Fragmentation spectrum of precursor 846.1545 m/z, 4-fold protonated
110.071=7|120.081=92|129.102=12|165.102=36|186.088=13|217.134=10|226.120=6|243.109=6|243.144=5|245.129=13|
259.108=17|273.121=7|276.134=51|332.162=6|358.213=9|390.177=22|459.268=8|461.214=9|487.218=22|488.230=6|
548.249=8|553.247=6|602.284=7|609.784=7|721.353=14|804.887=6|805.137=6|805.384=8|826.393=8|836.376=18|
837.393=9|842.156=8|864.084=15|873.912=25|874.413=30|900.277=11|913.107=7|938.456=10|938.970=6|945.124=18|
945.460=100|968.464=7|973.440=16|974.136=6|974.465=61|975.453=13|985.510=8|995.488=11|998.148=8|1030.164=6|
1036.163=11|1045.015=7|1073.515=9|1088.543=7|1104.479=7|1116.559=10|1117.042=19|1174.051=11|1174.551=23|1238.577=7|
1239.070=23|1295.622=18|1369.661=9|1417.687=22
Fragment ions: 459.268 = y4, 721.353 = y6 +MM, 836.376 = y7 +D, 973.440 = y8 +H, 487.218 = y8^2, 1104.479 = y9 +M, 873.912 = y15^2, 995.488 = y17^2 +N[Deamidated]K, 1045.015 = y18^2 +V, 1088.543 = y19^2 +S, 1117.042 = y20^2 +G, 1174.551 = y21^2 +D, 1239.070 = y22^2 +E, 826.393 = y22^3, 1295.622 = y23^2 +L, 864.084 = y23^3, 913.107 = y24^3 +F, 1417.687 = y25^2 +P, 945.460 = y25^3, 974.465 = y26^3 +S, 998.148 = y27^3 +A, 1036.163 = y28^3 +N, 276.134 = b2 +FQ, 390.177 = b3 +N, 461.214 = b4 +A, 548.249 = b5 +S, 259.108 = b2-17, 186.088 = internal NA, 217.134 = internal PF-28, 243.109 = internal QN, 245.129 = internal PF, 273.121 = internal NAS, 332.162 = internal SPF, 358.213 = internal PFL, 602.284 = internal PFLED, 110.071 = immonium H, 120.081 = immonium F, 874.413 = y15^2+i
Possible identities:
  FQNASPFLEDGSVN[Deamidated]KPLFGDLMHDMMAVNR (prob. 0.45)
  another sequence or form (prob. 0.55)

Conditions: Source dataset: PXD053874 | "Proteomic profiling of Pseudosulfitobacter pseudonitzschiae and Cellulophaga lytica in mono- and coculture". Species listed for the study: Cellulophaga lytica and Pseudosulfitobacter pseudonitzschiae. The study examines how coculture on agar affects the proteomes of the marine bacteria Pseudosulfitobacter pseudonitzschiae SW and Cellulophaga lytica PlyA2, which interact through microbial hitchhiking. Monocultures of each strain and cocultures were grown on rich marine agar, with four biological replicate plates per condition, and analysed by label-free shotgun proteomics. The sample: material: cells from agar colonies; medium: RMAR agar (1.2% agar). The protease used was trypsin. MS instrument: Orbitrap Exploris 480 | fragmentation: HCD.